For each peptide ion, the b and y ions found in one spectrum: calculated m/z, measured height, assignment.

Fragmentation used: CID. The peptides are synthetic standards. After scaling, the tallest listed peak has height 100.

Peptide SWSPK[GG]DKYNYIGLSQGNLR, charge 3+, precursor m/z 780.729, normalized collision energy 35
274.119 17 b2
288.203 1 y2
337.683 2 y6^2+
361.151 10 b3
394.225 1 y7^2+
402.246 4 y3
408.188 2 b6^2+
458.203 1 b4
459.267 25 y4
472.235 3 b7^2+
479.277 5 y9^2+
553.767 3 b8^2+
560.809 2 y10^2+
587.326 23 y5
610.788 3 b9^2+
617.831 4 y11^2+
674.358 55 y6
692.320 24 b10^2+
699.362 13 y12^2+
700.341 4 b5
748.862 80 b11^2+
763.410 35 y13^2+
787.442 12 y7
815.368 8 b6
820.923 4 y14^2+
833.915 38 b13^2+
844.464 100 y8
877.431 23 b14^2+
941.460 20 b15^2+
941.992 17 y15^2+
943.463 7 b7
957.548 27 y9
969.971 8 b16^2+
990.518 30 y16^2+
1026.992 7 b17^2+
1034.035 24 y17^2+
1083.534 8 b18^2+
1106.526 6 b8
1120.611 4 y10
1127.074 1 y18^2+
1220.569 2 b9
1234.654 2 y11
1383.633 3 b10
1397.717 2 y12
1496.717 1 b11

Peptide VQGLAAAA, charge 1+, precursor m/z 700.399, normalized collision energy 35
285.156 4 b3
398.240 6 b4
416.250 1 y5
469.277 14 b5
473.272 9 y6
540.314 51 b6
601.330 1 y7
611.351 100 b7

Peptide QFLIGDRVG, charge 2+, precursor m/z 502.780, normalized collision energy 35
175.108 5 y2
276.134 22 b2
308.674 14 y6^2+
331.209 76 y3
365.216 14 y7^2+
389.218 48 b3
415.730 10 b7^2+
438.751 5 y8^2+
446.236 60 y4
465.264 38 b8^2+
559.324 3 b5
616.341 97 y6
674.351 3 b6
729.425 100 y7
830.452 3 b7
876.494 2 y8

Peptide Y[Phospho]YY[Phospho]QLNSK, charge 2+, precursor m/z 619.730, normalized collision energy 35
231.140 1 y4^2+
234.145 21 y2
295.169 4 y5^2+
348.188 31 y3
407.100 58 b2
416.684 5 y6^2+
461.272 25 y4
498.215 16 y7^2+
589.330 42 y5
650.130 22 b3
778.188 27 b4
832.360 100 y6
891.273 22 b5
995.423 3 y7
1005.315 18 b6
1092.348 10 b7

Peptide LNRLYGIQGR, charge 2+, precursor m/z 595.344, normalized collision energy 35
175.119 6 y1
228.134 9 b2
232.140 16 y2
359.206 3 b6^2+
360.199 16 y3
384.235 31 b3
473.283 34 y4
479.777 12 b8^2+
481.780 34 y8^2+
497.319 12 b4
508.288 16 b9^2+
530.305 100 y5
538.802 25 y9^2+
660.383 31 b5
693.368 81 y6
717.404 19 b6
806.452 94 y7
830.488 47 b7
958.547 38 b8
962.553 3 y8
1015.568 34 b9

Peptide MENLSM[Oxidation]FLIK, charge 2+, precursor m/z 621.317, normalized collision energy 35
260.197 35 y2
261.090 7 b2
334.196 2 y5^2+
373.281 21 y3
375.133 6 b3
434.254 2 y7^2+
488.217 4 b4
520.349 72 y4
555.797 25 y9^2+
575.249 42 b5
667.385 100 y5
722.285 24 b6
754.417 8 y6
867.501 3 y7
869.353 11 b7
981.544 19 y8
982.437 38 b8
1095.521 56 b9
1110.586 3 y9

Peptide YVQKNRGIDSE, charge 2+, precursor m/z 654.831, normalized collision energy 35
235.092 13 y2
263.139 6 b2
391.198 4 b3
480.275 5 b8^2+
519.293 2 b4
520.225 2 y5
523.765 18 y9^2+
537.788 100 b9^2+
573.299 5 y10^2+
581.304 16 b10^2+
633.336 10 b5
676.326 4 y6
789.437 3 b6
790.369 15 y7
846.458 1 b7
918.464 14 y8
959.542 6 b8
1046.522 7 y9
1074.569 3 b9
1161.601 8 b10

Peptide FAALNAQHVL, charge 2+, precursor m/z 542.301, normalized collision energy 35
219.113 50 b2
231.170 4 y2
284.166 2 y5^2+
290.150 57 b3
341.188 5 y6^2+
368.229 38 y3
397.730 5 y7^2+
403.234 32 b4
427.219 35 b8^2+
433.248 21 y8^2+
468.767 19 y9^2+
476.754 85 b9^2+
496.288 33 y4
517.277 26 b5
567.325 48 y5
588.314 15 b6
681.368 78 y6
716.373 13 b7
794.452 47 y7
853.432 16 b8
865.489 100 y8
936.526 4 y9
952.500 4 b9

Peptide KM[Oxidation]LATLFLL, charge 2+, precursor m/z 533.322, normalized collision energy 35
245.186 11 y2
389.222 2 b3
392.254 4 y3
411.233 15 b7^2+
460.259 5 b4
467.775 100 b8^2+
505.338 5 y4
561.307 4 b5
606.386 2 y5
674.391 8 b6
821.459 39 b7
934.543 16 b8

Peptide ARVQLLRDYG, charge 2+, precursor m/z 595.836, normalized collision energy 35
228.146 3 b2
239.103 1 y2
327.214 1 b3
368.703 1 y6^2+
419.275 10 b7^2+
455.272 4 b4
476.788 100 b8^2+
510.231 4 y4
558.320 6 b9^2+
560.317 2 y9^2+
568.357 10 b5
623.315 6 y5
681.441 11 b6
736.399 8 y6
864.457 7 y7
963.526 15 y8

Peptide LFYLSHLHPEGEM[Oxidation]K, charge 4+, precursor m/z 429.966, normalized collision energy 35
261.160 5 b2
294.148 2 y2
353.657 20 y6^2+
394.185 1 y10^3+
413.217 1 b10^3+
422.187 1 y7^2+
475.238 2 b12^3+
478.729 1 y8^2+
480.212 4 y4
486.234 100 y12^3+
506.274 9 b8^2+
535.257 62 y13^3+
547.258 2 y9^2+
590.774 7 y10^2+
647.833 7 b11^2+